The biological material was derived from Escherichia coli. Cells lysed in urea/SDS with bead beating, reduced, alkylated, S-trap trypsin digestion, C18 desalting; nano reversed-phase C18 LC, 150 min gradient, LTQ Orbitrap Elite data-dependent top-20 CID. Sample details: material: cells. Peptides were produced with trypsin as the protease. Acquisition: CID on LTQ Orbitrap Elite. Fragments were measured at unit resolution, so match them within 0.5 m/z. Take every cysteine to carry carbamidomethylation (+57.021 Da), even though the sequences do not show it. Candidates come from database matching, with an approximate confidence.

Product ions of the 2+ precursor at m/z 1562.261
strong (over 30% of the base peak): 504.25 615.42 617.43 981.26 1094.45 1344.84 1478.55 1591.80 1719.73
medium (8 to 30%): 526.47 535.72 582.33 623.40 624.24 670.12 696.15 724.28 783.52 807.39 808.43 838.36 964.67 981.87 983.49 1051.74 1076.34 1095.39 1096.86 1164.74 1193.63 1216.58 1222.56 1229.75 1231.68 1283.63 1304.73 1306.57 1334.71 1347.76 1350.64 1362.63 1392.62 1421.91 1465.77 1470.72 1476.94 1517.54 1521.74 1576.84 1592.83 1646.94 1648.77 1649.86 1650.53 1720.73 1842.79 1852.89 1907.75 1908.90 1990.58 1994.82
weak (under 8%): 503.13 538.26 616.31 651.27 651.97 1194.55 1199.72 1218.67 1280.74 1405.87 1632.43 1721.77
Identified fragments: 504.25 y4 | 651.27 b8-H2O | 981.26 y8 | 1094.45 y9 | 1095.39 y9 isotope | 1193.63 y10 | 1194.55 y10 isotope | 1216.58 b13 | 1306.57 y11 | 1478.55 y13 | 1591.80 y14 | 1592.83 y14 isotope | 1648.77 y15 | 1719.73 y16 | 1720.73 y16 isotope | 1907.75 y18 | 1908.90 y18 isotope
Suggested sequence: LGAALGADPATFMGMAGLGDLVLTCTDNQSR
Est. probability: 0.90
Mods: only the fixed ones
Elemental formula: C131H215N37O45S3
Calculated mass: 3122.4835 Da
Share of listed intensity explained: 39%
Cleavages seen: 10 of 30
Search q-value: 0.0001
Source protein: Glycerol-3-phosphate dehydrogenase [NAD(P)+] (gpsA, P0A6S9)
Species: Escherichia coli
Observed mass: 3122.507 Da